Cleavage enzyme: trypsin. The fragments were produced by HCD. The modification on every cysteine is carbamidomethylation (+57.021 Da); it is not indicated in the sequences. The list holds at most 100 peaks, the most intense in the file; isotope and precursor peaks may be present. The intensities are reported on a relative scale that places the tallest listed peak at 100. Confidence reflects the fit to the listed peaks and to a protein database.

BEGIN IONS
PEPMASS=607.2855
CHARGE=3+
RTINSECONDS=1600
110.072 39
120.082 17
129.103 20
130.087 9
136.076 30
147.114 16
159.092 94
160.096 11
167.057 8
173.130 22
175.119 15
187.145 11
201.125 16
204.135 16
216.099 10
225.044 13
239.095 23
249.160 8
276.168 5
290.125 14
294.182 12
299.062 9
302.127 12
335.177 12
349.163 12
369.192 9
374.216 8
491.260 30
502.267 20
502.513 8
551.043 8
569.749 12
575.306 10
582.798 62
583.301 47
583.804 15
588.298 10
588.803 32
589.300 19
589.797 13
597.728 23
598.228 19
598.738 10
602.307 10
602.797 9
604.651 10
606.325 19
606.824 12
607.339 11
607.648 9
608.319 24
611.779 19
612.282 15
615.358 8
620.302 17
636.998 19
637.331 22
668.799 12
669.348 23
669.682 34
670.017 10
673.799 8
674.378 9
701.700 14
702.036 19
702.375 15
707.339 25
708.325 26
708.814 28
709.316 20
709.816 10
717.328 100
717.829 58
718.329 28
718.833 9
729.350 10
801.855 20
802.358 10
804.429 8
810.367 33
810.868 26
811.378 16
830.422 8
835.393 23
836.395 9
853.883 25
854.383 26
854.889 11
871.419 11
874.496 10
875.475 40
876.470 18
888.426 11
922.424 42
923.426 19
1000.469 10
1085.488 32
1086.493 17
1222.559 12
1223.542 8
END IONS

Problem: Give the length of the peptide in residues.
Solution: The peptide is 16 residues long.

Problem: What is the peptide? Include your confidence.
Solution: LSWPNHYSGASESQTR - very strong, 99%

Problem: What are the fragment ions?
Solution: 110.072 -> H immonium, 136.076 -> Y immonium, 159.092 -> W immonium, 160.096 -> W immonium M+1, 173.130 -> a2, 175.119 -> y1, 201.125 -> b2, 216.099 -> internal SQ, 276.168 -> y2, 349.163 -> internal PNH, 369.192 -> b3-H2O, 491.260 -> y4, 611.779 -> y11²⁺, 612.282 -> y11²⁺ M+1, 620.302 -> y5, 668.799 -> y12²⁺, 707.339 -> y6, 708.325 -> y13-H2O²⁺, 708.814 -> b13²⁺, 709.316 -> b13²⁺ M+1, 709.816 -> b13²⁺ M+2, 717.328 -> y13²⁺, 717.829 -> y13²⁺ M+1, 718.329 -> y13²⁺ M+2, 718.833 -> y13²⁺ M+3, 801.855 -> y14-NH3²⁺, 802.358 -> y14-NH3²⁺ M+1, 810.367 -> y14²⁺, 810.868 -> y14²⁺ M+1, 835.393 -> y8, 836.395 -> y8 M+1, 853.883 -> y15²⁺, 854.383 -> y15²⁺ M+1, 854.889 -> y15²⁺ M+2, 922.424 -> y9, 923.426 -> y9 M+1, 1085.488 -> y10, 1086.493 -> y10 M+1, 1222.559 -> y11

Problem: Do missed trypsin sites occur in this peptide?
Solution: Zero.

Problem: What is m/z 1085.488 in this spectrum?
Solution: Ion: y10. m/z: 1085.488. Corresponds to the last 10 residues (YSGASESQTR), charge 1+.

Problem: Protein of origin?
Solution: GRB2-associated and regulator of MAPK protein 1 (GAREM1, Q9H706), residues 624 to 639.

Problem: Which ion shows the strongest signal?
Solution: It is y13²⁺ at m/z 717.328: the last 13 residues (PNHYSGASESQTR), charge 2+.